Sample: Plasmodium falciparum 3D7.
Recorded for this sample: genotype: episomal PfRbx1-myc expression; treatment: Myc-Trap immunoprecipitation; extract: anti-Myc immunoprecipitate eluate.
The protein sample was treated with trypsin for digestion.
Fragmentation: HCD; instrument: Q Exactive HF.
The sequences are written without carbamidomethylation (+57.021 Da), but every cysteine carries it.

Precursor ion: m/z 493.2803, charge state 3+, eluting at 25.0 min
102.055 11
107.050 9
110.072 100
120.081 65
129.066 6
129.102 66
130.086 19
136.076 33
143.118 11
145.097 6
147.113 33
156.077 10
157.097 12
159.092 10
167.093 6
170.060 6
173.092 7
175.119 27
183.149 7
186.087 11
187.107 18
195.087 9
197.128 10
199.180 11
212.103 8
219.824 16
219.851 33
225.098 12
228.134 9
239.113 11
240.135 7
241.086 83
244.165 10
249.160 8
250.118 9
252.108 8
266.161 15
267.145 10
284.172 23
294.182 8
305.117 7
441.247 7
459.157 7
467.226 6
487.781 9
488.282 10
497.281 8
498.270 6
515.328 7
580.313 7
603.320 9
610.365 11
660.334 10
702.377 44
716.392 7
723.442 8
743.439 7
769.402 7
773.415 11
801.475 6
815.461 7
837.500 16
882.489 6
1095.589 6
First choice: VGLFSHNILNVHK
Probability correct: 99%
Other contenders: none found
Molecular formula: C68H108N20O17 | Matched intensity: 42% | Bond coverage: 9 of 12 | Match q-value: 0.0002 | Protein's organism: Plasmodium falciparum | Measured neutral mass: 1476.819 Da | Order taken from the database: V1-G2, L3-S5
Marked peaks: 147.113 y1; 284.172 y2; 497.281 y4; 610.365 y5; 723.442 y6; 837.500 y7; 487.781 y8²⁺; 441.247 y11³⁺; 157.097 b2; 1095.589 b10; 130.086 y1-NH3; 266.161 y2-H2O; 267.145 y2-NH3; 129.102 a2; 110.072 imm H; 120.081 imm F; 488.282 y8²⁺ isotope